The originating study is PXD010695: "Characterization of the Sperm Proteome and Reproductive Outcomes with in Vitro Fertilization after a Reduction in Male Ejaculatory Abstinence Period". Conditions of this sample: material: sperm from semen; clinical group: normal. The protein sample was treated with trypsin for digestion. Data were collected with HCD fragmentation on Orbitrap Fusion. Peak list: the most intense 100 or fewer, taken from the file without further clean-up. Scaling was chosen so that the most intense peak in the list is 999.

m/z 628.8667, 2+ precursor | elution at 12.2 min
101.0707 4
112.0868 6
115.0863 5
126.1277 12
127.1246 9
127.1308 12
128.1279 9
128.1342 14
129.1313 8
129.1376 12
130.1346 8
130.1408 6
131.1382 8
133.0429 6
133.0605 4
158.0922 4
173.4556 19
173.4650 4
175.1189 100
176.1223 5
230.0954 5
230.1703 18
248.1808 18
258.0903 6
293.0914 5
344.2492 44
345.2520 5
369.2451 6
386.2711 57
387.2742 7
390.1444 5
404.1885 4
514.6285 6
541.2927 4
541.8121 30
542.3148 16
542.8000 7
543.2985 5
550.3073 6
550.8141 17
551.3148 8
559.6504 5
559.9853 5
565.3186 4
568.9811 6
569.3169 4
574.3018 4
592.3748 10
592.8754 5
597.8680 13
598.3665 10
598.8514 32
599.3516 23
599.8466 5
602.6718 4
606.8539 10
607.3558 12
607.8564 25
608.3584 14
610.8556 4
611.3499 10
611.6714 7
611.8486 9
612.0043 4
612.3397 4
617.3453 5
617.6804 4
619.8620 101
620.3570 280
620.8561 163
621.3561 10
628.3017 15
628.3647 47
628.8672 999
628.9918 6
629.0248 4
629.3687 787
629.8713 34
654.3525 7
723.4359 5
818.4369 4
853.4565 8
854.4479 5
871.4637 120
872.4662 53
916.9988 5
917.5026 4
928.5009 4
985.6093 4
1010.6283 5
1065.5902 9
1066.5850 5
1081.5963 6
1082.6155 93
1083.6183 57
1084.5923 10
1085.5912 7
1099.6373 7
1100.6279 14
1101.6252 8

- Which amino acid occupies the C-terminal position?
  That is arginine (R).

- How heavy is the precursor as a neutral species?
  Evaluating 2 × (m/z − 1.00728) gives 1255.719 Da.

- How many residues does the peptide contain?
  Length: 10 residues.

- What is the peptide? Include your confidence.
  [TMT6plex]-RPTVGIGGDR
Estimated confidence: 0.99
Lower-ranked matches: none in contention

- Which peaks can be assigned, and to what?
  112.0868 (immonium R-NH3) | 126.1277 (tag reporter) | 127.1246 (tag reporter) | 127.1308 (tag reporter) | 128.1279 (tag reporter) | 128.1342 (tag reporter) | 129.1313 (tag reporter) | 129.1376 (tag reporter) | 130.1346 (tag reporter) | 130.1408 (tag reporter) | 131.1382 (tag reporter) | 158.0922 (y(1)-NH3) | 175.1189 (y(1)) | 176.1223 (y(1) 13C) | 230.1703 (whole tag) | 386.2711 (b(1)) | 387.2742 (b(1) 13C) | 404.1885 (y(4)) | 541.8121 (b(9)(2+)) | 542.3148 (b(9)(2+) 13C) | 619.8620 (prec-H2O(2+)) | 620.3570 (prec-NH3(2+)) | 620.8561 (prec-NH3(2+) 13C) | 621.3561 (prec-NH3(2+) 13C2) | 628.8672 (prec(2+)) | 629.3687 (prec(2+) 13C) | 629.8713 (prec(2+) 13C2) | 723.4359 (b(5)-NH3) | 853.4565 (y(9)-H2O) | 871.4637 (y(9)) | 872.4662 (y(9) 13C) | 1065.5902 (b(9)-NH3) | 1066.5850 (b(9)-NH3 13C) | 1082.6155 (b(9)) | 1083.6183 (b(9) 13C)

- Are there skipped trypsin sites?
  Count: 0.

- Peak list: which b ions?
  b1 and b9.

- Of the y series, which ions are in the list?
  y1, y4 and y9.

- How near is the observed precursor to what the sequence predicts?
  Since the calculated m/z is 628.8673, the error works out to -0.9 ppm.